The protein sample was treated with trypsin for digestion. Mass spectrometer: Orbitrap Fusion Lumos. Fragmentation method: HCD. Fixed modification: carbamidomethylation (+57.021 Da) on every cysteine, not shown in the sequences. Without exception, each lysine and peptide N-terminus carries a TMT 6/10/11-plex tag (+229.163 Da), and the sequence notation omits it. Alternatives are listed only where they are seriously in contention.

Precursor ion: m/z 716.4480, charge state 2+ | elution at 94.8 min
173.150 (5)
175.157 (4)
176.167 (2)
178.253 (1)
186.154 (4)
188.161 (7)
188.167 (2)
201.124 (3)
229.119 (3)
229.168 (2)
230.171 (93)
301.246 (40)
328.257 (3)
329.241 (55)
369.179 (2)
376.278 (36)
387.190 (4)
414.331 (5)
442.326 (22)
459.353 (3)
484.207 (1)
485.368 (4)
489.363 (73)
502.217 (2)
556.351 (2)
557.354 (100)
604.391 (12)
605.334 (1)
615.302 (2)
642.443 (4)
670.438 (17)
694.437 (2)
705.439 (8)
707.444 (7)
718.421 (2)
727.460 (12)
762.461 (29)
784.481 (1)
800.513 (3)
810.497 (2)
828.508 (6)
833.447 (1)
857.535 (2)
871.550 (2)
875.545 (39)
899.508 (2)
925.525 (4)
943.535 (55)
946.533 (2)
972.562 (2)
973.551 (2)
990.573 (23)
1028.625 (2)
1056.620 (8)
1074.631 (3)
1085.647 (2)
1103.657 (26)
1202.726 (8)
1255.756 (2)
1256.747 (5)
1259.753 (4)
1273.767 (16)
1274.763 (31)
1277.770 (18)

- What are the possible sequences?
  1. VIDLGTDIK (firm)

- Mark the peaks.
  201.12 (internal-ID-CO), 229.12 (internal-ID), 230.17 (cleaved tag), 301.25 (a1), 329.24 (b1), 376.28 (y1), 387.19 (internal-DLGT), 414.33 (a2), 442.33 (b2), 489.36 (y2), 557.35 (b3), 604.39 (y3), 642.44 (a4), 670.44 (b4), 705.44 (y4), 707.44 (p-H2O 2+), 727.46 (b5), 762.46 (y5), 800.51 (a6), 810.50 (b6-H2O), 828.51 (b6), 857.54 (y6-H2O), 875.55 (y6), 925.53 (b7-H2O), 943.54 (b7), 972.56 (y7-H2O), 973.55 (y7-NH3), 990.57 (y7), 1028.63 (a8), 1056.62 (b8), 1085.65 (y8-H2O), 1103.66 (y8)

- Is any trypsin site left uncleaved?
  No site was missed.

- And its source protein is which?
  Corrinoid protein DSY3155 (DSY3155, Q24SP8), residues 124 to 132.